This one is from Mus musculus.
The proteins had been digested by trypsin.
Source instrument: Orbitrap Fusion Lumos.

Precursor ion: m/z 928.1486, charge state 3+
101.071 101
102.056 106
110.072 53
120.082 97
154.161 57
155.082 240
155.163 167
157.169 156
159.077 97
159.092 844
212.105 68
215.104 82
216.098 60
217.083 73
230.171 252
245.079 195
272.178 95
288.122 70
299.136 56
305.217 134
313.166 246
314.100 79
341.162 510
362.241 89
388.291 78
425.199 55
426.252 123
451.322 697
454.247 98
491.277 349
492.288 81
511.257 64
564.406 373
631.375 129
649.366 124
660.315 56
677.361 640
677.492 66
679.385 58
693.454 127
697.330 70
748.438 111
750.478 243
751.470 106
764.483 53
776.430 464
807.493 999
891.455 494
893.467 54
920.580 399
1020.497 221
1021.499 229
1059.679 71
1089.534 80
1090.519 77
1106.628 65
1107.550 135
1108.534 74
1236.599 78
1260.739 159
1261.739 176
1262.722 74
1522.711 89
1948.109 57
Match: [TMTpro]-GEWVDESQTGEPGWLGGELK[TMTpro]
Match confidence: 99%
Elemental formula: C112[13C]14H190N26[15N]4O40
Monoisotopic mass: 2781.4107 Da
Intensity explained: 76%
Cleavages seen: 14 of 19
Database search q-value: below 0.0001
Source protein: Intersectin-1 (Itsn1, E9Q0N0)
Residues: 769-788
Organism: Mus musculus
Order taken from the database: Q8-E11, P12-W14
Assignments:
| m/z | ion |
|---|---|
| 101.071 | imm Q |
| 102.056 | imm E |
| 155.082 | internal-PG |
| 159.077 | internal-TG |
| 159.092 | imm W |
| 215.104 | internal-VD |
| 216.098 | internal-SQ |
| 217.083 | internal-ES |
| 245.079 | internal-DE |
| 288.122 | internal-TGE |
| 305.217 | intact tag |
| 341.162 | internal-PGW |
| 362.241 | b1 |
| 451.322 | y1 |
| 454.247 | internal-PGWL |
| 491.277 | b2 |
| 564.406 | y2 |
| 649.366 | a3 |
| 677.361 | b3 |
| 693.454 | y3 |
| 748.438 | a4 |
| 750.478 | y4 |
| 776.430 | b4 |
| 807.493 | y5 |
| 891.455 | b5 |
| 920.580 | y6 |
| 1020.497 | b6 |
| 1021.499 | b6+i |
| 1089.534 | b7-H2O |
| 1107.550 | b7 |
| 1260.739 | y9 |
| 1261.739 | y9+i |
| 1522.711 | b11 |